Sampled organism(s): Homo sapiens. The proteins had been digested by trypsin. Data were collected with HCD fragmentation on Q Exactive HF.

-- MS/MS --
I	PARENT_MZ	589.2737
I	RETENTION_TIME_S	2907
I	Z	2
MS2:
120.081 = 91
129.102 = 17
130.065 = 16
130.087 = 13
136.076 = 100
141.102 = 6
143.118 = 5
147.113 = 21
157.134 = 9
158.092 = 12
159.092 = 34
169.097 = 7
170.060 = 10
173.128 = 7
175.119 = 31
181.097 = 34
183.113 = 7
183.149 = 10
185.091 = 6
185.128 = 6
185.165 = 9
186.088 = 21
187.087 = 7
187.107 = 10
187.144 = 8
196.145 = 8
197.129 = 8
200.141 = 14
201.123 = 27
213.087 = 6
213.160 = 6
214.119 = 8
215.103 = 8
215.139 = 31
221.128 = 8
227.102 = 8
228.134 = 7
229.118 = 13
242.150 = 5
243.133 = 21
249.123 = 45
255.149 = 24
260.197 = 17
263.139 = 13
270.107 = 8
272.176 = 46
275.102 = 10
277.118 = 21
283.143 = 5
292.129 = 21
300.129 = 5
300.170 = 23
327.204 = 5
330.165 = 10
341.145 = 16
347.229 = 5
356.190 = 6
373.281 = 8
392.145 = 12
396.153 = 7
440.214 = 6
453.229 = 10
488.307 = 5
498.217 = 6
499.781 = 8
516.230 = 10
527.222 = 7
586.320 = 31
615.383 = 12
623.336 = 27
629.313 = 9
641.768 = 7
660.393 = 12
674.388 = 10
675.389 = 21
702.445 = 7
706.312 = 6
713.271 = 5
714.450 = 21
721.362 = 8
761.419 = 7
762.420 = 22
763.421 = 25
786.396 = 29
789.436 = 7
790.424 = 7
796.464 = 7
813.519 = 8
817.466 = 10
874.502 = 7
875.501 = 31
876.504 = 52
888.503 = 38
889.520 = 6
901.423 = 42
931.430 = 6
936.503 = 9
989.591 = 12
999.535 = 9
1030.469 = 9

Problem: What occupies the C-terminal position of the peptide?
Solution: Arginine, symbol R.

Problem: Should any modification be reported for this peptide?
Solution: The answer is no.

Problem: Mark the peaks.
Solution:
136.076	Y immonium
120.081	F immonium
249.123	a2
901.423	y7
175.119	y1
786.396	y6
623.336	y5
277.118	b2
158.092	y1-NH3
392.145	b3
453.229	y3
1030.469	y8

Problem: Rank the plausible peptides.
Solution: FEDYGLFMR, 0.99

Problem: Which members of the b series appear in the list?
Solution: b2 and b3.

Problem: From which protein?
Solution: Heat shock protein 75 kDa, mitochondrial (TRAP1, Q12931), residues 441 to 449.

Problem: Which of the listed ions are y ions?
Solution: y1, y3, y5, y6, y7 and y8.

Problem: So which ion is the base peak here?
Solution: It is Y immonium at m/z 136.076: the immonium ion of tyrosine.